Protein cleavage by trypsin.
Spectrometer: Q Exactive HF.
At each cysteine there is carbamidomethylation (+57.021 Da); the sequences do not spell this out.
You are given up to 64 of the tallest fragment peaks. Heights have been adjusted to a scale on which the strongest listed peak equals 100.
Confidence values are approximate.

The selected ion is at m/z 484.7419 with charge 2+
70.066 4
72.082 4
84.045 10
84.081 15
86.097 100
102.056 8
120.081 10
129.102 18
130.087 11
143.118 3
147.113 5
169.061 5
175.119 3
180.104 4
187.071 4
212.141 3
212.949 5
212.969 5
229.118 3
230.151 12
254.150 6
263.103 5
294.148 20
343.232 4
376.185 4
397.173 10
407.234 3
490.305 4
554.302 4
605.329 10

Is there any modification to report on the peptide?
Yes. On the peptide: oxidation on M7.

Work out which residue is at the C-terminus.
Lysine [K].

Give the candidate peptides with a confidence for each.
1. EGLDFLM[Oxidation]K, probability 99%

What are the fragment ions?
imm. E-H2O	84.05
imm. K-NH3	84.08
imm. L/I	86.10
a1	102.06
imm. F	120.08
y1-H2O	129.10
y1-NH3	130.09
y1	147.11
b2-H2O	169.06
b2	187.07
int LD	229.12
y2-CH4SO	230.15
int DF	263.10
y2	294.15
y3-CH4SO	343.23
int LDF	376.19
b4-H2O	397.17
y3	407.23
y4-CH4SO	490.31
y4	554.30
y5-CH4SO	605.33